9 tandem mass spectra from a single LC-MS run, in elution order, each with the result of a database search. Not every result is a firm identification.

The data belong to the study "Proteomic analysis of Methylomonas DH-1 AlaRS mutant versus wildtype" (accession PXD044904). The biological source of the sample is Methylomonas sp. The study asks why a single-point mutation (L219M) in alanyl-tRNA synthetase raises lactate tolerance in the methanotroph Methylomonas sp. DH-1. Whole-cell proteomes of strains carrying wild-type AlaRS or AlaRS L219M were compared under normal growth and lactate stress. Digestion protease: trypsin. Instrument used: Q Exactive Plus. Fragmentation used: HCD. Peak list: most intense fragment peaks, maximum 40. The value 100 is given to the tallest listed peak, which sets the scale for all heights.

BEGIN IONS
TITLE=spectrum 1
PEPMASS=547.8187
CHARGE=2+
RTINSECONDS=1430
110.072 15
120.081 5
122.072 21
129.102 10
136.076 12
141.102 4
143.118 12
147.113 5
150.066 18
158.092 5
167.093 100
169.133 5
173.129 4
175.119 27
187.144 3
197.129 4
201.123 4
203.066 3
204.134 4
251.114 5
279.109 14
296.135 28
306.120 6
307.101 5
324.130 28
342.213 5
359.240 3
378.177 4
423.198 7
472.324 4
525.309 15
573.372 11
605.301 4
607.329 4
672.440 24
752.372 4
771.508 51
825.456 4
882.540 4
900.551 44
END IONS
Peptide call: [Carbamidomethyl]-HEVVTILAR
Probability correct: 60%
Alternatives: H[Carbamidomethyl]EVVTILAR (prob. 30%)
Positional isomers that this scan does not fully resolve.
Matched peaks for the first candidate:
110.072 imm. H
158.092 y1-NH3
167.093 a1
173.129 int(VT-CO)
175.119 y1
201.123 int(VT)
296.135 a2
306.120 b2-H2O
324.130 b2
342.213 y3-NH3
359.240 y3
423.198 b3
472.324 y4
573.372 y5
605.301 b5-H2O
672.440 y6
771.508 y7
882.540 y8-H2O
900.551 y8

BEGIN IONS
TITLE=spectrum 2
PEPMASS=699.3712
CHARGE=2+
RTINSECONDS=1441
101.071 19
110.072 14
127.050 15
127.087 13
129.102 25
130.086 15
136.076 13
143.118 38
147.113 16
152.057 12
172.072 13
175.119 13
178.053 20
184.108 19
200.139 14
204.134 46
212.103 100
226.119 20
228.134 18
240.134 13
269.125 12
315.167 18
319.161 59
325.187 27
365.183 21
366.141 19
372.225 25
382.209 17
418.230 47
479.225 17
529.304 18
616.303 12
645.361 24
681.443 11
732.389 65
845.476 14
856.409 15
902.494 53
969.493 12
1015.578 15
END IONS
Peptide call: GNPNLGISGGIVD[Carbamidomethyl]K
Probability correct: 75%
Alternatives: something else (prob. 25%)
Matched peaks:
129.102 y1-H2O
130.086 y1-NH3
147.113 y1
172.072 b2
228.134 int(GGI)
269.125 b3
315.167 int(GISG)
319.161 y2
325.187 int(PNL)
366.141 b4-NH3
382.209 int(PNLG)
418.230 y3
479.225 b5-NH3
645.361 y6
732.389 y7
845.476 y8
902.494 y9
1015.578 y10

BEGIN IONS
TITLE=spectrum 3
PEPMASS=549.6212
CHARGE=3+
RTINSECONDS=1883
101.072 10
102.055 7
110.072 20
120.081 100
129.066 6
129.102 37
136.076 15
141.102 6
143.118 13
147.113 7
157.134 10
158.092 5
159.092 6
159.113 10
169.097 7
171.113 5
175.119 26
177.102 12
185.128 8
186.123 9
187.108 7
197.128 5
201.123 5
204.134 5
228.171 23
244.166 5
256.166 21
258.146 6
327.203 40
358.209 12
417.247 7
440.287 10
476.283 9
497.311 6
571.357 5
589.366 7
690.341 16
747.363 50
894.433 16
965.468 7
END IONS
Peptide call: [Carbamidomethyl]-VVAIGGQAFGGSELER
Probability correct: 70%
Alternatives: something else (prob. 30%)
Matched peaks:
101.072 imm. Q
102.055 imm. E
120.081 imm. F
129.102 a1
143.118 int(VA-CO)
157.134 int(AI-CO)
158.092 y1-NH3
171.113 int(VA)
175.119 y1
185.128 int(AI)
228.171 a2
256.166 b2
327.203 b3
417.247 y3
440.287 b4
497.311 b5
690.341 y6
747.363 y7
894.433 y8
965.468 y9

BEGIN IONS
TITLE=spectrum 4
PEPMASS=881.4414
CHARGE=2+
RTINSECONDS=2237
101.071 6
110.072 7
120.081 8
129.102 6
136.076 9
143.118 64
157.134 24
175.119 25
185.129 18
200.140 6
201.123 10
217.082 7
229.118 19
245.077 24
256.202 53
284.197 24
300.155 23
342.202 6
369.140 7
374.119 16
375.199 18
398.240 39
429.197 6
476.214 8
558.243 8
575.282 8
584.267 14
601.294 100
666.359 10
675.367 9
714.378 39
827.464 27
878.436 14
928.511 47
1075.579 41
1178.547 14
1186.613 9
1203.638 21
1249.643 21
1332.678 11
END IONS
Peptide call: ALDEEQFTLLPEAER with an M+1 precursor
Probability correct: 99%
Calculated mass: 1759.8628 Da
Bond coverage: 11 of 14
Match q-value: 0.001
Matched peaks:
101.071 imm. Q
120.081 imm. F
157.134 a2
175.119 y1
185.129 b2
201.123 int(LD-CO)
217.082 int(DE-CO)
229.118 int(LD)
245.077 int(DE)
300.155 b3
374.119 int(DEE)
375.199 y3
429.197 b4
558.243 b5
584.267 y5-NH3
601.294 y5
714.378 y6
827.464 y7
928.511 y8
1075.579 y9
1186.613 y10-NH3
1203.638 y10
1332.678 y11

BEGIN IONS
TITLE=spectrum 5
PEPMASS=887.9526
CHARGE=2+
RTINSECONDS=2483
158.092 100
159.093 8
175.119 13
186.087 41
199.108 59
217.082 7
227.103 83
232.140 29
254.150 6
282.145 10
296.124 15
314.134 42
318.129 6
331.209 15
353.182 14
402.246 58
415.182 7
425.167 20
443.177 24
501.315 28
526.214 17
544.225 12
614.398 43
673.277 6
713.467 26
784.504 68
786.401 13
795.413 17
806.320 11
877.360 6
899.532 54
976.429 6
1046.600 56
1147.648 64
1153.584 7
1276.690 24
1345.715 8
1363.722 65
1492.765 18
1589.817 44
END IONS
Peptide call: [Carbamidomethyl]-GAPESETFDAVLVAVGR
Probability correct: 70%
Alternatives: something else (prob. 30%)
Matched peaks:
158.092 a2
175.119 y1
186.087 b2
199.108 int(PE-CO)
217.082 int(ES)
227.103 int(PE)
232.140 y2
296.124 int(PES-H2O)
314.134 int(PES)
318.129 int(SET)
331.209 y3
402.246 y4
443.177 int(PESE)
501.315 y5
544.225 int(PESET)
614.398 y6
713.467 y7
784.504 y8
786.401 y15-H2O²⁺
795.413 y15²⁺
899.532 y9
1046.600 y10
1147.648 y11
1276.690 y12
1345.715 y13-H2O
1363.722 y13
1492.765 y14
1589.817 y15

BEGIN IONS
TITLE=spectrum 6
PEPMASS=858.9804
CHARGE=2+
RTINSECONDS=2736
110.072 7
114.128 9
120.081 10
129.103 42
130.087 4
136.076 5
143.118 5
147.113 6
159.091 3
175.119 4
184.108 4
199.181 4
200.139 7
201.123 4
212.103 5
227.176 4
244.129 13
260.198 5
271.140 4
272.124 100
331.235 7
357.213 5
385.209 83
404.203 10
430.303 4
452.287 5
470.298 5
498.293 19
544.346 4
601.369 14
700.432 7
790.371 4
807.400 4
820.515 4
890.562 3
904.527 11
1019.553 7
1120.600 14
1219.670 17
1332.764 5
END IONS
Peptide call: [Carbamidomethyl]-VDLIVTDGFVGNVALK
Probability correct: 70%
Alternatives: something else (prob. 30%)
Matched peaks:
120.081 imm. F
129.103 a1
130.087 y1-NH3
147.113 y1
199.181 int(LI-CO)
201.123 int(VT)
227.176 int(LI)
244.129 a2
260.198 y2
271.140 int(VGN)
272.124 b2
331.235 y3
357.213 a3
385.209 b3
430.303 y4
470.298 a4
498.293 b4
544.346 y5
601.369 y6
700.432 y7
904.527 y9
1019.553 y10
1120.600 y11
1219.670 y12
1332.764 y13

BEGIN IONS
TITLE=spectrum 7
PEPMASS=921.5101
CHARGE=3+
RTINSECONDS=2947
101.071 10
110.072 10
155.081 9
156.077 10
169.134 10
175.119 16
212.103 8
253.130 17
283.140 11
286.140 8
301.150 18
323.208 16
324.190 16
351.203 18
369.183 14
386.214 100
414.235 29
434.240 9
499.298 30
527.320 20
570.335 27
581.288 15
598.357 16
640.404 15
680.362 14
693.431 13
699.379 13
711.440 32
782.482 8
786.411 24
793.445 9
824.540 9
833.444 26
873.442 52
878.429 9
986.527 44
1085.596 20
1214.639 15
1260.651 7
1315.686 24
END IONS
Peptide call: ATQLILAIAGGSPGPVTEVISSEALPNR with an M+1 precursor
Probability correct: 99%
Calculated mass: 2760.5022 Da
Bond coverage: 17 of 27
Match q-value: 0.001
Matched peaks:
101.071 imm. Q
155.081 b2-H2O
175.119 y1
212.103 int(PN)
283.140 b3-H2O
301.150 b3
351.203 int(PGPV)
386.214 y3
414.235 b4
499.298 y4
527.320 b5
570.335 y5
640.404 b6
693.431 b7-H2O
699.379 y6
711.440 b7
786.411 y7
833.444 y16²⁺
873.442 y8
986.527 y9
1085.596 y10
1214.639 y11
1315.686 y12

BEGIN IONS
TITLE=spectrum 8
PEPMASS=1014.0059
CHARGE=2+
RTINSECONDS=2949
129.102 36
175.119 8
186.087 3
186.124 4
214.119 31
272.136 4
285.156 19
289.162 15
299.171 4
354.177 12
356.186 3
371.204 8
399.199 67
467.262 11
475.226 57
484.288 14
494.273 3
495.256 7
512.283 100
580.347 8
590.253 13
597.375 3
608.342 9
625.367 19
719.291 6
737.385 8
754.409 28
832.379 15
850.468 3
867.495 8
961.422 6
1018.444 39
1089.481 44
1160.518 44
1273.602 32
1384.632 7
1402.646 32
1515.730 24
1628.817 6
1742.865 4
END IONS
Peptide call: [Carbamidomethyl]-VGANLLELAAGELEDGENR
Probability correct: 45%
Alternatives: something else (prob. 55%)
Matched peaks:
129.102 a1
175.119 y1
186.087 int(AN)
186.124 a2
214.119 b2
272.136 y2-NH3
285.156 b3
289.162 y2
299.171 int(ANL)
371.204 a4
399.199 b4
475.226 y4
484.288 a5
494.273 b5-H2O
495.256 b5-NH3
512.283 b5
590.253 y5
597.375 a6
608.342 b6-NH3
625.367 b6
719.291 y6
737.385 b7-NH3
754.409 b7
832.379 y7
850.468 b8-NH3
867.495 b8
961.422 y8
1018.444 y9
1089.481 y10
1160.518 y11
1273.602 y12
1384.632 y13-H2O
1402.646 y13
1515.730 y14
1628.817 y15
1742.865 y16

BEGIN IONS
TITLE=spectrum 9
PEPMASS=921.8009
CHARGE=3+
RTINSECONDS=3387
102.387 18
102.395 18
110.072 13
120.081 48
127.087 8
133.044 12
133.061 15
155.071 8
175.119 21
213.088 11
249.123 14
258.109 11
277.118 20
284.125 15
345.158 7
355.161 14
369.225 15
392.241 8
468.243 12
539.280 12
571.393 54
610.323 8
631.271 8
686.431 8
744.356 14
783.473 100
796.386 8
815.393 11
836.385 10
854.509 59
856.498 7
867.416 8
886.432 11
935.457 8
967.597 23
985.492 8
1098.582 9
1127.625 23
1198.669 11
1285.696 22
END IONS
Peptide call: FEPDAALAAGEAFSVSAC[Carbamidomethyl]LAPDGLLLR with an M+2 precursor
Probability correct: 99%
Calculated mass: 2760.3793 Da
Bond coverage: 13 of 26
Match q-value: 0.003
Matched peaks:
120.081 imm. F
133.044 imm. C(cam)
175.119 y1
213.088 int(PD)
249.123 a2
258.109 int(DAA)
277.118 b2
284.125 int(PDA)
345.158 int(AC[Carbamidomethyl]L)
355.161 int(PDAA)
392.241 y7²⁺
468.243 int(PDAAL)
539.280 int(PDAALA)
571.393 y5
631.271 b6
744.356 b7
783.473 y7
815.393 b8
854.509 y8
886.432 b9
967.597 y9
1127.625 y10
1198.669 y11
1285.696 y12